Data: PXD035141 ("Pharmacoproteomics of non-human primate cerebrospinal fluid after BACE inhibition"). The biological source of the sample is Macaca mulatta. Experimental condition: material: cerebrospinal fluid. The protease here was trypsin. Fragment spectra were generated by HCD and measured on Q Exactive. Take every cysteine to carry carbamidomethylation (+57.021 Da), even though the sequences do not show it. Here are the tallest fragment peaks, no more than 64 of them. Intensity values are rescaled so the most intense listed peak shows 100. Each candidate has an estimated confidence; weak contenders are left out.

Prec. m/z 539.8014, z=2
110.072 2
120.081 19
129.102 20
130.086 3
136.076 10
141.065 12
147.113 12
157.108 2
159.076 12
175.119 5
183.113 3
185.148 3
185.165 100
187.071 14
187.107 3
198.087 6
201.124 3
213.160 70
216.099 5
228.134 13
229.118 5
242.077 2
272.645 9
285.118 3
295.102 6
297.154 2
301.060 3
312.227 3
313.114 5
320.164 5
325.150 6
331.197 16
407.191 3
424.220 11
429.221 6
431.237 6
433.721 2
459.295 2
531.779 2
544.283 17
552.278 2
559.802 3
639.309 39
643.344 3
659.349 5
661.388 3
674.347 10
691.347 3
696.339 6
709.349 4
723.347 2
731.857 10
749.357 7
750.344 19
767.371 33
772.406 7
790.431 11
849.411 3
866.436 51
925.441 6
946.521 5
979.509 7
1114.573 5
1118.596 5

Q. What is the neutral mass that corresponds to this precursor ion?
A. 1077.588 Da [(m/z − 1.00728) × 2].

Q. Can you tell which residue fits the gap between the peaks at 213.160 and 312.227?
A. The gap is 99.067, which matches valine (V), residue mass 99.068.

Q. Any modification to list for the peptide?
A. No, none to report.

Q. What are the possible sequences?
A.
1. VLVQSQNYK (0.90)

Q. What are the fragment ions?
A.
a2: 185.165
b2: 213.160
y7: 866.436
y5: 639.309
y6: 767.371
y1-H2O: 129.102
y6-NH3: 750.344
VQ internal: 228.134
y1: 147.113
y3: 424.220
immonium Y: 136.076
y8: 979.509
y6-H2O: 749.357
QS-H2O internal: 198.087
QS internal: 216.099
y5²⁺: 320.164
y3-NH3: 407.191
y7-NH3: 849.411
y1-NH3: 130.086
b3: 312.227
y7²⁺: 433.721
y4: 552.278

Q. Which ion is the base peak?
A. At m/z 185.165: a2, corresponding to the first 2 residues (VL), charge 1+, minus CO.